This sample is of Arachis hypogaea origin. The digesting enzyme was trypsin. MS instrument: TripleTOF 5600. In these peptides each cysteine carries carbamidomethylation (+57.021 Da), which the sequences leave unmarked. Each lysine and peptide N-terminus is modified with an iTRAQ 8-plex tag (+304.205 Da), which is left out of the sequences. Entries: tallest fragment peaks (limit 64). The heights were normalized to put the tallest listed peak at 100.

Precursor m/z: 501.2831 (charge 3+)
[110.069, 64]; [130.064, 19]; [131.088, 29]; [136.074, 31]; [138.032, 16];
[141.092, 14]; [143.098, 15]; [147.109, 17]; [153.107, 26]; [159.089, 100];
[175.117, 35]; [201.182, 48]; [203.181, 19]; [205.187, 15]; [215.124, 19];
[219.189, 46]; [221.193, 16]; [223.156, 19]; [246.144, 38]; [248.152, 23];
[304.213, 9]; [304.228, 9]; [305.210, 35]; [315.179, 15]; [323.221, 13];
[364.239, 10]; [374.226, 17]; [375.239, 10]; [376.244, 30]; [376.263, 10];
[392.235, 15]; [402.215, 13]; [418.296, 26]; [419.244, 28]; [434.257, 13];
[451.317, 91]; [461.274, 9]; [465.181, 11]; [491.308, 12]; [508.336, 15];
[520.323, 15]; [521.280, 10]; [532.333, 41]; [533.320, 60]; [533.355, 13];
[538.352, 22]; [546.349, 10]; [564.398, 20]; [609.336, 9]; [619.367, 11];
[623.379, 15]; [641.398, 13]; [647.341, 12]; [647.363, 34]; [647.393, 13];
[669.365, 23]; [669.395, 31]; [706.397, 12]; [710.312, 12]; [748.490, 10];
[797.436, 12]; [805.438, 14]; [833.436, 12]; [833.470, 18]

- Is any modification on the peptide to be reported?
  No modification to report.

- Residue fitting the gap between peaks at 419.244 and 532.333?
  Measured gap 113.089 versus residue mass 113.084: a match to leucine or isoleucine (L/I).

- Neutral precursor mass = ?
  The calculation (m/z − 1.00728) × 3 returns 1500.827 Da.

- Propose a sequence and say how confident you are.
  IDNWHILMR (high)

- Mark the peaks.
  m/z 110.069: H immonium
m/z 159.089: W immonium
m/z 175.117: y(1)
m/z 305.210: tag ion
m/z 402.215: y(3)-NH3
m/z 418.296: b(1)
m/z 419.244: y(3)
m/z 532.333: y(4)
m/z 533.320: b(2)
m/z 619.367: a(3)
m/z 647.363: b(3)
m/z 669.395: y(5)
m/z 833.436: b(4)

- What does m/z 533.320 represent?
  The peak at m/z 533.320 is b(2): the first 2 residues (ID), charge 1+.

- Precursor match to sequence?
  The theoretical m/z is 501.2799, which gives an error of +6.4 ppm.

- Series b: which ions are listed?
  b1, b2, b3 and b4.